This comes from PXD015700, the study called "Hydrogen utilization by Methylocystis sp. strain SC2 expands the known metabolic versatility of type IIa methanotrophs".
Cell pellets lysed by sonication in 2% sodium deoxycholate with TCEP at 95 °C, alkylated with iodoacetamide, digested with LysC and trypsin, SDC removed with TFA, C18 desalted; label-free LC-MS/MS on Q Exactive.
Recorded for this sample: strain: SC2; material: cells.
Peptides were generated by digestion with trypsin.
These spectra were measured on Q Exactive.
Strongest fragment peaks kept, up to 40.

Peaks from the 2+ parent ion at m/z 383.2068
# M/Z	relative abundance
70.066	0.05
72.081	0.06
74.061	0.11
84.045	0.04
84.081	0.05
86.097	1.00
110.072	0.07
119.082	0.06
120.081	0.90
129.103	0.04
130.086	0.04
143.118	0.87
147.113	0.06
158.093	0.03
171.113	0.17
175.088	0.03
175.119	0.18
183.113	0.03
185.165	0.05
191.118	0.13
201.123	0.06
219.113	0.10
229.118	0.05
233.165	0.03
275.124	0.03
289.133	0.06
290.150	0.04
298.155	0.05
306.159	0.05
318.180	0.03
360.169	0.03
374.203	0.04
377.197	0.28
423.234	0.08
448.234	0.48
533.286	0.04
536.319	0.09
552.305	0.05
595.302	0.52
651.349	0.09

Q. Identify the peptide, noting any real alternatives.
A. GLFAAMR
Reliability: 0.98

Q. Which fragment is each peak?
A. immonium L/I 86.097; immonium F 120.081; a(2)+ 143.118; y(5)+ 595.302; y(4)+ 448.234; y(3)+ 377.197; y(1)+ 175.119; b(2)+ 171.113; FA-CO internal 191.118; FA internal 219.113; y(2)-NH3+ 289.133; y(5)++ 298.155; y(2)+ 306.159; parent-H2O++ 374.203; FAA internal 290.150; b(3)+ 318.180; y(1)-NH3+ 158.093; y(3)-NH3+ 360.169